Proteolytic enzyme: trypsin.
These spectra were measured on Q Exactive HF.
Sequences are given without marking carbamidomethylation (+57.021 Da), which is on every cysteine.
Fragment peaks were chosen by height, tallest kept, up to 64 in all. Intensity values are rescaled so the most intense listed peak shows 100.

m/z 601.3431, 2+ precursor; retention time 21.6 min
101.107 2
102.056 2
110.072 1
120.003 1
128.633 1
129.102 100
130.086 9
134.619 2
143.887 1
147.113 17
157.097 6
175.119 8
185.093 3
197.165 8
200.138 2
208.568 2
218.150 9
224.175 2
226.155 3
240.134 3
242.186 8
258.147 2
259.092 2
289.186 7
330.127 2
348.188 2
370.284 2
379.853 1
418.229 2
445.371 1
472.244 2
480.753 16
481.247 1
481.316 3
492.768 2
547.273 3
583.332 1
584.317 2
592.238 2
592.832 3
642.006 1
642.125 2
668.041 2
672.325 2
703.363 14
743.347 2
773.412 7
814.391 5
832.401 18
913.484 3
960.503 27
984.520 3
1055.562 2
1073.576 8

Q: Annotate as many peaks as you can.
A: {"147.113": "y1 +K", "218.150": "y2 +A", "289.186": "y3 +A", "418.229": "y4 +E", "547.273": "y5 +E", "703.363": "y7 +GV", "832.401": "y8 +E", "960.503": "y9 +K", "480.753": "y9^2", "1073.576": "y10 +I", "242.186": "b2 +KI", "370.284": "b3 +K", "913.484": "b8", "984.520": "b9 +A", "492.768": "b9^2", "1055.562": "b10 +A", "129.102": "y1-18", "130.086": "y1-17", "200.138": "y2-18", "814.391": "y8-18", "472.244": "y9-17^2", "224.175": "b2-18", "481.316": "b4-18", "101.107": "a1", "592.832": "p-17^2", "157.097": "int(GV)", "240.134": "int(KE-18)", "258.147": "int(KE)", "259.092": "int(EE)", "330.127": "int(EEA)", "102.056": "Imm-E"}

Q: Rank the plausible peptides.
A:
1) KIKEGVEEAAK (confident)

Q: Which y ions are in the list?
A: y1, y2, y3, y4, y5, y7, y8, y9 and y10.

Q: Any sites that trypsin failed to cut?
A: 2; cleavage was missed after K1 and K3.

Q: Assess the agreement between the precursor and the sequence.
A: A theoretical m/z of 601.3430 puts the error at +0.2 ppm.

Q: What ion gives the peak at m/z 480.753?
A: The annotation at m/z 480.753 is y9^2, which stands for the last 9 residues (KEGVEEAAK), charge 2+.